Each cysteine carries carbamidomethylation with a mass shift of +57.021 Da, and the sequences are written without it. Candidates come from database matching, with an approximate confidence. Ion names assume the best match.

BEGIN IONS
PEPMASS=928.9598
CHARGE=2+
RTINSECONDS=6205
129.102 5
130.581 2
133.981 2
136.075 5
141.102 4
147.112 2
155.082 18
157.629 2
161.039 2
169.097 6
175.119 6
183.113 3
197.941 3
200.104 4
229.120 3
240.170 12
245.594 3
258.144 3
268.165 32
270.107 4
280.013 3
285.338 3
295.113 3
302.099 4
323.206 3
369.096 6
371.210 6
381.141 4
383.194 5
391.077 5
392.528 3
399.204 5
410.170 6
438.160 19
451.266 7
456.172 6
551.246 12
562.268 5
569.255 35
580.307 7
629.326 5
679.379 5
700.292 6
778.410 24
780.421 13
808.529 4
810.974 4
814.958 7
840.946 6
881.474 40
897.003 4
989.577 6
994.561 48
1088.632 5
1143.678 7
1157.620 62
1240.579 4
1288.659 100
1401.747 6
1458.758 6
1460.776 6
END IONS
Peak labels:
  175.119 y1+
  451.266 y3+
  580.307 y4+
  679.379 y5+
  780.421 y6+
  881.474 y7+
  994.561 y8+
  1157.620 y9+
  1288.659 y10+
  1401.747 y11+
  1458.758 y12+
  778.410 y13++
  302.099 b3+
  456.172 b5+
  569.255 b6+
  700.292 b7+
  381.141 b4-H2O+
  438.160 b5-H2O+
  551.246 b6-H2O+
  155.082 internal PG
  229.120 internal VE
  268.165 internal PGI
  270.107 internal GDP
  295.113 internal MY
  383.194 internal DPGI
  399.204 internal PGIM
  562.268 internal PGIMY
  136.075 Imm-Y
Best match: EGDPGIMYLTTVELYR, probability 99%
Modifications: none; Matched intensity: 77%; Protein match: Kinesin-like protein KIF18B (KIF18B, Q86Y91); Species: Homo sapiens; Observed mass: 1855.905 Da; Order taken from the database: E1-D3, L14-Y15

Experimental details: In terms of species, the sample is from Homo sapiens. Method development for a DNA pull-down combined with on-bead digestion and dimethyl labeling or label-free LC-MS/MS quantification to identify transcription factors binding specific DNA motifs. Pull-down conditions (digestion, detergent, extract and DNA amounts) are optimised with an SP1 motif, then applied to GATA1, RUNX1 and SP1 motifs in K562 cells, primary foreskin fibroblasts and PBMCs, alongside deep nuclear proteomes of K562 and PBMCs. Proteolysis: trypsin. The fragmentation method was HCD.